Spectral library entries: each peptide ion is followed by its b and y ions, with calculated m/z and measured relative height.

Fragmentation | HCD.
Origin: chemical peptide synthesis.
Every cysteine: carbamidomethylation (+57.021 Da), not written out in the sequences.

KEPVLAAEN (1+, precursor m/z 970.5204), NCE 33
713.383(100) "y7" | 258.145(80) "b2" | 638.387(66) "b6" |
454.266(64) "b4" | 567.350(64) "b5" | 709.424(57) "b7" |
838.467(53) "b8" | 517.262(24) "y5" | 262.103(15) "y2" |
333.140(14) "y3" | 404.178(13) "y4" | 355.198(9) "b3" |
133.061(7) "y1"

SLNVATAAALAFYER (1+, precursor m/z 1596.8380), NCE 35
175.119(100) "y1" | 414.235(45) "b4" | 728.394(41) "b8" |
912.515(41) "b10" | 485.272(40) "b5" | 799.431(40) "b9" |
1011.526(35) "y9" | 685.330(34) "y5" | 315.166(33) "b3" |
869.452(24) "y7" | 1112.573(24) "y10" | 983.552(22) "b11"

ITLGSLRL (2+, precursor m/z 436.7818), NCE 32
658.425(100) "y6" | 545.341(89) "y5" | 759.472(66) "y7" |
215.139(22) "b2" | 488.319(9) "y4" | 741.462(5) "b7" |
132.102(4) "y1" | 401.287(4) "y3" | 288.203(3) "y2"

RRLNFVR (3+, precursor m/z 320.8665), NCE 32
175.119(100) "y1" | 274.187(69) "y2" | 421.256(49) "y3" |
270.672(35) "b4++" | 157.108(27) "b2++" | 402.746(26) "y6++" |
535.299(26) "y4" | 648.383(18) "y5" | 344.206(15) "b5++" |
426.294(10) "b3"

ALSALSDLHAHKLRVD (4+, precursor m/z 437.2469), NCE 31
645.849(100) "y11++" | 702.391(64) "y12++" | 544.820(24) "y9++" |
185.128(18) "b2" | 488.278(18) "y8++" | 602.333(18) "y10++" |
838.489(12) "y7" | 767.452(11) "y6" | 468.597(10) "y12+++" |
737.910(10) "y13++" | 502.298(9) "y4" | 630.393(8) "y5" |
272.160(6) "b3" | 363.549(4) "y9+++" | 389.214(4) "y3" |
419.748(4) "y7++" | 430.902(4) "y11+++" | 781.426(4) "y14++" |
975.548(3) "y8" | 384.230(2) "y6++" | 492.276(2) "y13+++" |
521.286(2) "y14+++" | 315.700(1) "y5++" | 325.854(1) "y8+++"

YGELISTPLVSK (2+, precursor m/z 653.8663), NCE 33
350.135(100) "b3" | 731.430(86) "y7" | 221.092(59) "b2" |
543.350(59) "y5" | 844.514(52) "y8" | 463.219(37) "b4" |
234.145(21) "y2" | 957.598(21) "y9" | 644.398(18) "y6" |
333.213(17) "y3" | 1143.662(9) "y11" | 147.113(4) "y1" |
1086.641(4) "y10" | 446.297(2) "y4" | 576.303(2) "b5"

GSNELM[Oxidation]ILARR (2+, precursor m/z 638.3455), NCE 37
175.119(100) "y1" | 388.146(36) "b4" | 628.425(22) "y5" |
515.341(19) "y4" | 259.104(15) "b3" | 501.230(12) "b5" |
402.257(11) "y3" | 145.061(9) "b2" | 314.716(3) "y5++"

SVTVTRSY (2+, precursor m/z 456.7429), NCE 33
726.378(100) "y6" | 526.262(36) "y4" | 625.330(20) "y5" |
187.108(19) "b2" | 182.081(4) "y1" | 288.155(4) "b3" |
425.214(3) "y3" | 269.113(2) "y2"

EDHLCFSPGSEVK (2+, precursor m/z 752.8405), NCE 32
382.136(100) "b3" | 616.330(81) "y6" | 1010.461(79) "y9" |
1123.545(42) "y10" | 630.806(41) "y11++" | 703.362(39) "y7" |
147.113(35) "y1" | 246.181(29) "y2" | 495.220(29) "b4" |
889.351(29) "b7" | 850.430(27) "y8" | 655.250(18) "b5" |
802.319(15) "b6" | 1259.500(13) "b11" | 688.319(9) "y12++" |
462.256(8) "y4" | 375.224(6) "y3" | 1130.457(6) "b10" |
519.277(5) "y5" | 1358.568(4) "b12" | 1043.425(3) "b9" |
565.732(2) "b10++"

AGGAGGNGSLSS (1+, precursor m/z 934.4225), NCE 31
564.262(100) "y6" | 629.264(86) "b9" | 371.167(84) "b6" |
742.348(80) "b10" | 829.380(61) "b11" | 485.210(52) "b7" |
542.232(50) "b8" | 749.342(50) "y9" | 306.166(23) "y3" |
186.087(16) "b3" | 314.146(16) "b5" | 193.082(14) "y2" |
257.124(9) "b4" | 450.219(7) "y5"

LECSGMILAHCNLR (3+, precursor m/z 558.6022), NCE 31
716.336(100) "y12++" | 636.321(61) "y11++" | 770.373(53) "y6" |
883.457(52) "y7" | 243.134(48) "b2" | 699.336(45) "y5" |
780.858(30) "y13++" | 592.805(27) "y10++" | 562.277(22) "y4" |
996.541(21) "y8" | 442.232(16) "y7++" | 498.774(16) "y8++" |
175.119(15) "y1" | 350.171(12) "y5++" | 385.690(10) "y6++" |
564.294(9) "y9++" | 403.165(7) "b3" | 1184.603(4) "y10" |
402.246(3) "y3"

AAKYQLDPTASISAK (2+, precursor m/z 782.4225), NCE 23
774.436(100) "y8" | 711.385(60) "y13++" | 790.409(60) "b7" |
434.240(40) "b4" | 675.382(40) "b6" | 889.463(40) "y9" |
1002.547(40) "y10" | 1130.605(40) "y11" | 1293.668(40) "y12" |
562.298(20) "b5"

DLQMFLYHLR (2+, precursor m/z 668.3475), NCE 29
979.518(100) "y7" | 848.478(97) "y6" | 357.177(59) "b3" |
588.325(55) "y4" | 701.409(52) "y5" | 229.118(34) "b2" |
425.262(29) "y3" | 1107.577(27) "y8" | 554.292(16) "y8++" |
175.119(15) "y1" | 488.217(15) "b4" | 288.203(13) "y2" |
635.286(9) "b5" | 424.742(5) "y6++" | 490.263(5) "y7++" |
610.834(5) "y9++" | 748.370(4) "b6" | 351.208(2) "y5++" |
1048.492(2) "b8" | 1161.576(1) "b9"